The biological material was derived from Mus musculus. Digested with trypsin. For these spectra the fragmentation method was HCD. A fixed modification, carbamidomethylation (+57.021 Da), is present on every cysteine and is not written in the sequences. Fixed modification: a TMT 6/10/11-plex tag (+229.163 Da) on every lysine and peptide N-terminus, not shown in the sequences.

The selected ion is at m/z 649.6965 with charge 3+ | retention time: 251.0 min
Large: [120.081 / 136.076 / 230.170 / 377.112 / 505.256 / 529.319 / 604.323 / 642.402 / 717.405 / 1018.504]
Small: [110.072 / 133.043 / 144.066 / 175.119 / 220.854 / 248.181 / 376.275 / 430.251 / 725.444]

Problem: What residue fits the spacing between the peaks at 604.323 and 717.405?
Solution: Gap 113.082: leucine or isoleucine (L/I), residue mass 113.084.

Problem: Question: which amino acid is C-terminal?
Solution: R, that is, arginine.

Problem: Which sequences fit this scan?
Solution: AEVITCDVLLVCIGR (prob. 99%)

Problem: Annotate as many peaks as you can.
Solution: imm C(cam) at 133.043; y1 at 175.119; cleaved tag at 230.170; int(TCD) at 377.112; b2 at 430.251; y4 at 505.256; b3 at 529.319; y5 at 604.323; b4 at 642.402; y6 at 717.405; b5-H2O at 725.444; b7 at 1018.504

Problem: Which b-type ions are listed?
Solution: b2, b3, b4 and b7.

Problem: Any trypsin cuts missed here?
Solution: It has none.

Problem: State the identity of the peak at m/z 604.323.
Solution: At m/z 604.323: y5, corresponding to the last 5 residues (VCIGR), charge 1+.